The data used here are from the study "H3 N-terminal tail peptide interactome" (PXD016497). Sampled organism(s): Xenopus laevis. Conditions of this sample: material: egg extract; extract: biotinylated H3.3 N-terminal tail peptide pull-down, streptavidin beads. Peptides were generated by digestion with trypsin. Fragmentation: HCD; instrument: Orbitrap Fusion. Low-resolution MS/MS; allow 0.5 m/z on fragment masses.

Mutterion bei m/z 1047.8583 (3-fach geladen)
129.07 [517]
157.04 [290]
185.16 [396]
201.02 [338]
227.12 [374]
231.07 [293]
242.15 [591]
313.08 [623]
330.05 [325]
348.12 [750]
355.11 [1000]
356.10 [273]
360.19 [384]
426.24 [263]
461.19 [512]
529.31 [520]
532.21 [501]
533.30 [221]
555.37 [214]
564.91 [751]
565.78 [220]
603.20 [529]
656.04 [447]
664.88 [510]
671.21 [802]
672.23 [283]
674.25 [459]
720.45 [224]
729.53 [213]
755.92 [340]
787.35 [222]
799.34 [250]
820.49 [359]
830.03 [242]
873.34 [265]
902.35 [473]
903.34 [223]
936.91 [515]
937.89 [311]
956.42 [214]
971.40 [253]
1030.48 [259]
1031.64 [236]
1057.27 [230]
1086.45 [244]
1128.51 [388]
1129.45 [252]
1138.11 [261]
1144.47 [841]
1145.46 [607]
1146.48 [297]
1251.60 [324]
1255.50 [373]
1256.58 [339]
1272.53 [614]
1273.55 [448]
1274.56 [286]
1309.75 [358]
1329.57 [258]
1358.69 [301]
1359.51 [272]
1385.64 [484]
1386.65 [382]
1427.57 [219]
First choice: AEPEKPPSYEEAVTEVLQNQDLAAALGGSK - 0.99
PTMs: none | Elemental formula: C136H217N35O50 | Intensity explained: 46% | Bonds covered: 16 of 29 | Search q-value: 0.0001
Labelled peaks:
129.07,y(1)-H2O
201.02,b(2)
231.07,y(5)^2+
348.12,y(4)
461.19,y(5)
532.21,y(6)
533.30,y(6) M+1
564.91,b(10)^2+
603.20,y(7)
664.88,b(12)^2+
674.25,y(8)
787.35,y(9)
902.35,y(10)
903.34,y(10) M+1
971.40,a(9)
1030.48,y(11)
1128.51,b(10)
1129.45,b(10) M+1
1144.47,y(12)
1145.46,y(12) M+1
1272.53,y(13)
1273.55,y(13) M+1
1358.69,y(26)^2+
1385.64,y(14)
1386.65,y(14) M+1
1427.57,b(13)